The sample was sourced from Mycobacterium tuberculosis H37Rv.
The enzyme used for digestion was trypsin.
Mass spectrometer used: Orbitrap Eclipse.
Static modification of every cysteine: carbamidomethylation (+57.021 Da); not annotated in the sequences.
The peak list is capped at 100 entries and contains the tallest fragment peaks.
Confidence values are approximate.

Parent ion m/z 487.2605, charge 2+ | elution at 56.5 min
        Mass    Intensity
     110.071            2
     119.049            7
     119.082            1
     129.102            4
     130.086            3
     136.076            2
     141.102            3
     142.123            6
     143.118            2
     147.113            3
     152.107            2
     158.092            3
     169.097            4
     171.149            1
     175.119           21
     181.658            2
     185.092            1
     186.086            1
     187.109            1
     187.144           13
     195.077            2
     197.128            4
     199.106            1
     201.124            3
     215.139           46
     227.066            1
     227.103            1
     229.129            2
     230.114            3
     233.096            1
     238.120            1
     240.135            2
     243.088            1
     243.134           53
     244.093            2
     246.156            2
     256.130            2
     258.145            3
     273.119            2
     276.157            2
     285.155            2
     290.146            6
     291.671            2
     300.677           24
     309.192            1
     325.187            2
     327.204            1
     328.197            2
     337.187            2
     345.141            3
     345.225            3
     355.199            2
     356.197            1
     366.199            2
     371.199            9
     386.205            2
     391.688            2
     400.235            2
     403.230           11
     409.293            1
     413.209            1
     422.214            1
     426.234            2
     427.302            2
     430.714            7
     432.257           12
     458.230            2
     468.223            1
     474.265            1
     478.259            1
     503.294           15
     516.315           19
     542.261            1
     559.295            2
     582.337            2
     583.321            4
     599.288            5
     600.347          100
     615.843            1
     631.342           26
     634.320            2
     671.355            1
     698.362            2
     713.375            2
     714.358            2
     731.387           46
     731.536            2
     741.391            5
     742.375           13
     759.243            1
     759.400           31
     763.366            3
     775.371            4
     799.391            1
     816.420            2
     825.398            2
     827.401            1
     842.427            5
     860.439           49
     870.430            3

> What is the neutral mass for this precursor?
972.506 Da, found by subtracting 1.00728 from the m/z and multiplying the difference by 2.

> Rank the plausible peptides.
IEMPASVAR
Conf.: near certain

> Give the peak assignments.
141.102 = int(PA-CO), 158.092 = y1-NH3, 169.097 = int(PA), 175.119 = y1, 187.109 = int(SV), 215.139 = a2, 229.129 = y2-NH3, 238.120 = int(PAS-H2O), 240.135 = int(ASV-H2O), 243.134 = b2, 246.156 = y2, 256.130 = int(PAS), 258.145 = int(ASV), 291.671 = y6-H2O²⁺, 300.677 = y6²⁺, 328.197 = y3-NH3, 345.225 = y3, 355.199 = int(PASV), 366.199 = y7²⁺, 426.234 = int(PASVA), 430.714 = y8²⁺, 432.257 = y4, 478.259 = parent-H2O²⁺, 503.294 = y5, 542.261 = b5, 582.337 = y6-H2O, 583.321 = y6-NH3, 600.347 = y6, 713.375 = y7-H2O, 714.358 = y7-NH3, 731.387 = y7, 842.427 = y8-H2O
Apparently also in the isolation window: ITQDLLDR [z=2] - 290.146 = y2, 403.230 = y3, 516.315 = y4, 631.342 = y5, 759.400 = y6